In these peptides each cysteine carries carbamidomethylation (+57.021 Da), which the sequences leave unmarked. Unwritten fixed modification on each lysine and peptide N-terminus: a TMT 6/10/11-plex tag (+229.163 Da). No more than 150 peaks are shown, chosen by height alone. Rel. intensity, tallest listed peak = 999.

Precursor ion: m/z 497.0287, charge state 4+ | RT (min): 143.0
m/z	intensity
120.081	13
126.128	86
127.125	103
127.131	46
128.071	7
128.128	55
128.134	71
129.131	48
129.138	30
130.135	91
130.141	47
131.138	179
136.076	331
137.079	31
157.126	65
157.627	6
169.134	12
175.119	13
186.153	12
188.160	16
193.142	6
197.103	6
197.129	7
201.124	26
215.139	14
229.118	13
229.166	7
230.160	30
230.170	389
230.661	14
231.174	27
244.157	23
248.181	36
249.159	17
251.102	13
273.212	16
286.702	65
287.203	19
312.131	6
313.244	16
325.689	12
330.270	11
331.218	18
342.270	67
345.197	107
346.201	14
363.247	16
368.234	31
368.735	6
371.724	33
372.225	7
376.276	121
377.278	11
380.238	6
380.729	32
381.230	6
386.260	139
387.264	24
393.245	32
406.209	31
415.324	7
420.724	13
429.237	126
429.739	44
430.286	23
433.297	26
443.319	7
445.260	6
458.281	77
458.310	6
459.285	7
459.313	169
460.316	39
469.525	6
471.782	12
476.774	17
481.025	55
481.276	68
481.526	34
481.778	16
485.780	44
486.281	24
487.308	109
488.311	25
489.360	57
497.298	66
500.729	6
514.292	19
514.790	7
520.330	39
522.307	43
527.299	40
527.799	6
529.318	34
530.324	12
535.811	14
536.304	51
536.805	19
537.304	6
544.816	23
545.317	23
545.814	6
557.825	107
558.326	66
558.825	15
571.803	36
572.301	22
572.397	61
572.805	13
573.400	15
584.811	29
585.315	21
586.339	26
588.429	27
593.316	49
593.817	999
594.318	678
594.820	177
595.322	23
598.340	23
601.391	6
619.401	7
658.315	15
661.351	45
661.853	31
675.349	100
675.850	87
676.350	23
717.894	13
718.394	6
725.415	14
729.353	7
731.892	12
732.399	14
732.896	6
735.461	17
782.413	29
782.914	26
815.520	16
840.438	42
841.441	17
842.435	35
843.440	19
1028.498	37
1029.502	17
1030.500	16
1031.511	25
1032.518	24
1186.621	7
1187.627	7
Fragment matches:
ion	m/z
y1 +K	376.276
b1 +D	345.197
b2 +L	458.281
b3 +A	529.318
b4 +G	586.339
b5++ +R	371.724
b6++ +D	429.237
b7++ +L	485.780
b8++ +T	536.304
b9 +D	1186.621
b9++	593.817
b10++ +Y	675.349
b11++ +L	731.892
y2-CH4SO	459.313
y3-CH4SO	572.397
y4-CH4SO	735.461
b5-NH3	725.415
b6-NH3	840.438
b6-NH3++	420.724
b7-H2O++	476.774
b8-H2O++	527.299
b9-H2O++	584.811
a2	430.286
precursor-CH4SO++++	481.025
internal-LT-H2O	197.129
internal-DL-CO	201.124
internal-LT	215.139
internal-DL	229.118
imm. Y	136.076
whole tag	230.170
reporter ion	126.128
reporter ion	127.125
reporter ion	127.131
reporter ion	128.128
reporter ion	128.134
reporter ion	129.131
reporter ion	129.138
reporter ion	130.135
reporter ion	130.141
reporter ion	131.138
imm. Y 13C	137.079
whole tag 13C	231.174
b1 13C	346.201
b5++ 13C	372.225
y1 13C	377.278
b6++ 13C	429.739
b2 13C	459.285
y2-CH4SO 13C	460.316
precursor-CH4SO++++ 13C	481.276
precursor-CH4SO++++ 13C2	481.526
precursor-CH4SO++++ 13C3	481.778
b7++ 13C	486.281
b8-H2O++ 13C	527.799
b3 13C	530.324
b8++ 13C	536.805
b8++ 13C2	537.304
y3-CH4SO 13C	573.400
b9-H2O++ 13C	585.315
b9++ 13C	594.318
b9++ 13C2	594.820
b9++ 13C3	595.322
b10++ 13C	675.850
b10++ 13C2	676.350
b11++ 13C	732.399
b11++ 13C2	732.896
b6-NH3 13C	841.441
b9 13C	1187.627
What it could be:
1) DLAGRDLTDYLM[Oxidation]K: highly likely, 90%
Molecular formula: C81[13C]8H147N19[15N]2O27S
Monoisotopic mass: 1984.0705 Da
Error: +7.6 ppm
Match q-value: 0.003
Neutral mass: 1984.086 Da

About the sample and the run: The material is from Homo sapiens. Sample details: material: lung tissue; clinical group: never-smoker lung adenocarcinoma without EGFR or ALK alteration; extract: tryptic peptides, high-pH reversed-phase fraction, global proteome; fraction: 12. Digested with trypsin. Instrument: Q Exactive; fragmentation: HCD.